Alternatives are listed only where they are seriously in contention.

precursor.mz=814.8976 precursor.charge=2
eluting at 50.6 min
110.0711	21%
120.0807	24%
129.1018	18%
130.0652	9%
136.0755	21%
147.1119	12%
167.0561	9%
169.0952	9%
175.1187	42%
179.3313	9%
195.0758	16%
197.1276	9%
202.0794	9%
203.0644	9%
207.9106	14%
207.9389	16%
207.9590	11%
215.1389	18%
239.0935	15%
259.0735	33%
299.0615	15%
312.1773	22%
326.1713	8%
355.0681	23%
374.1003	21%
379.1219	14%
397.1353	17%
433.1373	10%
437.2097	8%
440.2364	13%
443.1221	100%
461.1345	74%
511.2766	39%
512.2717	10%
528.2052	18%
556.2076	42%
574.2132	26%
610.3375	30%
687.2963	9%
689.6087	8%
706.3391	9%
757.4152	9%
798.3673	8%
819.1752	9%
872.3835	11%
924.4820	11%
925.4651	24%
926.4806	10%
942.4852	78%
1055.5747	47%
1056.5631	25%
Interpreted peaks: 175.1187 [y1] | 312.1773 [y2] | 440.2364 [y3] | 511.2766 [y4] | 610.3375 [y5] | 757.4152 [y6] | 942.4852 [y8] | 1055.5747 [y9] | 259.0735 [b2] | 374.1003 [b3] | 461.1345 [b4] | 574.2132 [b5] | 687.2963 [b6] | 872.3835 [b8] | 925.4651 [y8-17] | 195.0758 [b2-64] | 397.1353 [b4-64] | 443.1221 [b4-18] | 556.2076 [b5-18] | 433.1373 [a4] | 203.0644 [internal DS] | 110.0711 [imm H] | 120.0807 [imm F]
Likeliest peptide: [-17.0265]-QM[+15.9949]DSLLQGFVAQHR (0.99)
Formula: C70H109N21O22S; Theoretical neutral mass: 1627.7777 Da; Precursor mass error: +1.8 ppm; Explained intensity: 67%; Cleavages seen: 11 of 13; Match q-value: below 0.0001; Residues the ladder does not order: Q1-M2, Q7-G8

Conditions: Proteolysis was carried out with trypsin. Note that the data were acquired on Q Exactive with HCD fragmentation.